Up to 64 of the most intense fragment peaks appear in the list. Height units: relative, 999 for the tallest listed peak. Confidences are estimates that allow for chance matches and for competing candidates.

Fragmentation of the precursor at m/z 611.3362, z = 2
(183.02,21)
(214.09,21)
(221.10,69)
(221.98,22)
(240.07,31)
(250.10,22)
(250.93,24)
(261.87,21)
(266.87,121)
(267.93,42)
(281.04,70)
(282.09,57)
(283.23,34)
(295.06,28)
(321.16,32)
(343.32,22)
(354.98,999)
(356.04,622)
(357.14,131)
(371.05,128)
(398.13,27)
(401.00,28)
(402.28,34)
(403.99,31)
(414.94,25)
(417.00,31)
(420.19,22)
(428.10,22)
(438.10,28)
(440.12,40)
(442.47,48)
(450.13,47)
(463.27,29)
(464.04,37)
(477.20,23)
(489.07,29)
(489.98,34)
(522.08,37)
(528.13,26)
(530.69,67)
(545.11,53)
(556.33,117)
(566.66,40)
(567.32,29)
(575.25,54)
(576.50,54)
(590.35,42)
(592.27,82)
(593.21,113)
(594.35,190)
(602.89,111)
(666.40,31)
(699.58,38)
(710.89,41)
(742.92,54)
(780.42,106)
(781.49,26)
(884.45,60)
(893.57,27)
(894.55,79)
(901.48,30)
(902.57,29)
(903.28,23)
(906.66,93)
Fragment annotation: 321.16 y3 +SSK | 420.19 y4 +V | 666.40 y6 +FV | 780.42 y7 +N | 893.57 y8 +L | 556.33 b5 | 901.48 b8 +FVV | 402.28 y4-H2O | 884.45 b8-NH3 | 781.49 y7 13C
Ranking:
1. AAWLNFVVSSK - possible
Neutral mass: 1220.658 Da

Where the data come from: The digesting enzyme was trypsin. Method used for fragmentation: CID. Fragments were measured at unit resolution, so match them within 0.5 m/z.